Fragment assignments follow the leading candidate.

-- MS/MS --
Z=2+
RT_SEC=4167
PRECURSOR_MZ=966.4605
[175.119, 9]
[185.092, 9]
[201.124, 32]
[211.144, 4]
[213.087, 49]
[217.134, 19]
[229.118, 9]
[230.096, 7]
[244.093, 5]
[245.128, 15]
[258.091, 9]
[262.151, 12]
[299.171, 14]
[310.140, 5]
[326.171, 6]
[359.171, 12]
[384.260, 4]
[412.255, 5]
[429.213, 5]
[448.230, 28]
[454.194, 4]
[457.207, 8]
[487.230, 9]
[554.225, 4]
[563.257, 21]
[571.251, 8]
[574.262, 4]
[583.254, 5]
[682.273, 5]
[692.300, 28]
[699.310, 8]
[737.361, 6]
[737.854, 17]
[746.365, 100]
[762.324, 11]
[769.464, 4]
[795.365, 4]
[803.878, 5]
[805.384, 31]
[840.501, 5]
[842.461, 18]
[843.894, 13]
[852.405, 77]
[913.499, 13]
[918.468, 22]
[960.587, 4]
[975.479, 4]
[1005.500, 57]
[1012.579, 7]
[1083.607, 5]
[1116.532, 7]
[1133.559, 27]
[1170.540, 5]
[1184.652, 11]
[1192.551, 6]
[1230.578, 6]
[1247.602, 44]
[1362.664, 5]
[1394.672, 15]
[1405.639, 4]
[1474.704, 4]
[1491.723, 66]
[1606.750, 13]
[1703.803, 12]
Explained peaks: 175.119 -> y1, 185.092 -> internal PD-28, 201.124 -> a2, 211.144 -> internal LP, 213.087 -> internal PD, 217.134 -> internal PF-28, 229.118 -> b2, 245.128 -> internal PF, 262.151 -> y2, 310.140 -> internal PDP, 326.171 -> b3, 359.171 -> internal PFN, 448.230 -> y3, 457.207 -> internal PDPF, 487.230 -> internal PFNQ, 563.257 -> y4, 571.251 -> internal PDPFN, 574.262 -> internal PFNQS, 692.300 -> y5, 699.310 -> internal PDPFNQ, 737.361 -> y12-18(2+), 737.854 -> y12-17(2+), 746.365 -> y12(2+), 795.365 -> y13-17(2+), 803.878 -> y13(2+), 805.384 -> y6, 843.894 -> y14-17(2+), 852.405 -> y14(2+), 918.468 -> y7, 1005.500 -> y8, 1116.532 -> y9-17, 1133.559 -> y9, 1230.578 -> y10-17, 1247.602 -> y10, 1394.672 -> y11, 1474.704 -> y12-17, 1491.723 -> y12, 1606.750 -> y13, 1703.803 -> y14
Suggested sequence: DLPDPFNQSLLEDWSR
Chance of being right: 99%
Not ruled out: none in contention
Precursor error: +0.2 ppm | Source protein: Slr1272 protein (slr1272, P74184) | Location: 223-238

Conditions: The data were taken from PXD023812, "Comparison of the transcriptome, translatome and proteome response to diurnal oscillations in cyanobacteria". The specimen is from Synechocystis sp. PCC 6803 substr. GT-I. Experimental condition: strain: PCC 6803 substrain GT-I; material: cells; medium: BG-11; setting: turbidostat photobioreactor, artificial day-night light regime, 7% CO2. The proteins had been digested by trypsin. MS/MS on Q Exactive HF, fragmentation by HCD.